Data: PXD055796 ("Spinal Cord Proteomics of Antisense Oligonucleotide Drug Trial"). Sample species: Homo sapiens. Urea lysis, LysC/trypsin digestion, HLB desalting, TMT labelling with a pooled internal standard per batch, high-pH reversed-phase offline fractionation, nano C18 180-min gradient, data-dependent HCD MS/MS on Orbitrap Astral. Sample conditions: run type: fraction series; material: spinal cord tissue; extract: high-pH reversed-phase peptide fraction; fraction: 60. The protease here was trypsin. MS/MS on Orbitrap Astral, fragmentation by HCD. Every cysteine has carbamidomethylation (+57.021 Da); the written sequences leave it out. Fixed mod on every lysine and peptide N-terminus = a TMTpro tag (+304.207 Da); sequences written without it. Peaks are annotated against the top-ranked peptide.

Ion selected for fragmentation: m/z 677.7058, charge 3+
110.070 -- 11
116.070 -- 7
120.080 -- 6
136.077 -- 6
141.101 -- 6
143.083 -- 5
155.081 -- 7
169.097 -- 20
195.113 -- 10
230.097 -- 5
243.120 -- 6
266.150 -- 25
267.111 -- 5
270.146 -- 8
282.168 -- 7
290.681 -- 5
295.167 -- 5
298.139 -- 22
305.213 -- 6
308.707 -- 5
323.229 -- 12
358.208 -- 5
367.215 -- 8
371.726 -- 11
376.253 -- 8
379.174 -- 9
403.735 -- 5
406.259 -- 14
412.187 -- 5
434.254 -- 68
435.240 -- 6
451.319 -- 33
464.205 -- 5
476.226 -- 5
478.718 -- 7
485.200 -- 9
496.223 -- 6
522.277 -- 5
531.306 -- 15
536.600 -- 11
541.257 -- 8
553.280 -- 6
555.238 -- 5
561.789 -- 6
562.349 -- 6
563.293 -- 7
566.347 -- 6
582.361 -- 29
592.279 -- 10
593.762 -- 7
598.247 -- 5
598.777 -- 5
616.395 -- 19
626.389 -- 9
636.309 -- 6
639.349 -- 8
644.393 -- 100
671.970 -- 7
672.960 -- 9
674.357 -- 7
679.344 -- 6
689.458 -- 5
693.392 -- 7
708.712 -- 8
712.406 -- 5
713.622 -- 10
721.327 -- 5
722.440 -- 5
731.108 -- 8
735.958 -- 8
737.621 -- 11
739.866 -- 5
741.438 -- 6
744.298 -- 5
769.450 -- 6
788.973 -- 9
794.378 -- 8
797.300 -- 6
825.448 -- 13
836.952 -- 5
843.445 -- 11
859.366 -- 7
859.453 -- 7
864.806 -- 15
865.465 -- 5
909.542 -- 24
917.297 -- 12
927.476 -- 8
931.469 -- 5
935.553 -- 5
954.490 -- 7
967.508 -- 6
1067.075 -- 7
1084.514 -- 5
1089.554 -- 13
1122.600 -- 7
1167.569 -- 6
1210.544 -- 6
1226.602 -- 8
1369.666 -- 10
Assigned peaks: 451.32: y(1) +K | 582.36: y(2) +M | 825.45: y(4) +NE | 954.49: y(5) +E | 1122.60: y(7) +PA | 561.79: y(7)^2+ | 434.25: b(1) +E | 531.31: b(2) +P | 644.39: b(3) +L | 741.44: b(4) +P | 909.54: b(6) +PA | 693.39: y(3)-H2O | 553.28: y(7)-NH3^2+ | 626.39: b(3)-H2O | 406.26: a(1) | 616.40: a(3) | 266.15: int PPA | 298.14: int PAE | 305.21: cleaved tag
Leading candidate: EPLPPAPAENEMK - 0.99
Share of listed intensity explained: 42% | Bond coverage: 9 of 12 | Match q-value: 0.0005 | Neutral mass: 2030.096 Da | Residues whose order the peaks leave open: P5-A6, P7-A8, N10-E11